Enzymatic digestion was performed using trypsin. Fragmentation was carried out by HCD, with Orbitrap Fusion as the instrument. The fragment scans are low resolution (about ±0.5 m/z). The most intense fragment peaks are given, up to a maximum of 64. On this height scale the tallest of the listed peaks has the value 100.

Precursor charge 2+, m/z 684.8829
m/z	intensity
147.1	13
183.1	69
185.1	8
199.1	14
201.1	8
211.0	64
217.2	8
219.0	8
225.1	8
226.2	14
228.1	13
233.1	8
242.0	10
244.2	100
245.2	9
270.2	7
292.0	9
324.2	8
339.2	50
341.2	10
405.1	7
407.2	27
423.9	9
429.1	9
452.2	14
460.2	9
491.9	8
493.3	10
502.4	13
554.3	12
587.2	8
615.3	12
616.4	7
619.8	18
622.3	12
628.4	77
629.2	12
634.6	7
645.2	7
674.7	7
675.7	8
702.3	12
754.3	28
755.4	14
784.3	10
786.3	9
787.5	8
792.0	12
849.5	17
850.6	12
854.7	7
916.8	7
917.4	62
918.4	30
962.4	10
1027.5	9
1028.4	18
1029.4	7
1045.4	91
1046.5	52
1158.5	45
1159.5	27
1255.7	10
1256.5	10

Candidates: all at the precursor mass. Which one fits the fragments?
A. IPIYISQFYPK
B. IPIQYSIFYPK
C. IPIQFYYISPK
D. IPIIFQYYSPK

IPIQYSIFYPK, listed as B. b and y ions matched in the spectrum: 11 for A, 16 for B, 10 for C and 8 for D.

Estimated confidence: 99%
Marked peaks:
147.1,y1
183.1,a2
211.0,b2
226.2,y2-18
244.2,y2
324.2,b3
407.2,y3
452.2,b4
554.3,y4
587.2,a5
615.3,b5
628.4,y10^2
675.7,precursor-18^2
702.3,b6
754.3,y6
755.4,y6 M+1
917.4,y7
918.4,y7 M+1
962.4,b8
1027.5,y8-18
1028.4,y8-17
1029.4,y8-17 M+1
1045.4,y8
1046.5,y8 M+1
1158.5,y9
1159.5,y9 M+1
1255.7,y10
1256.5,y10 M+1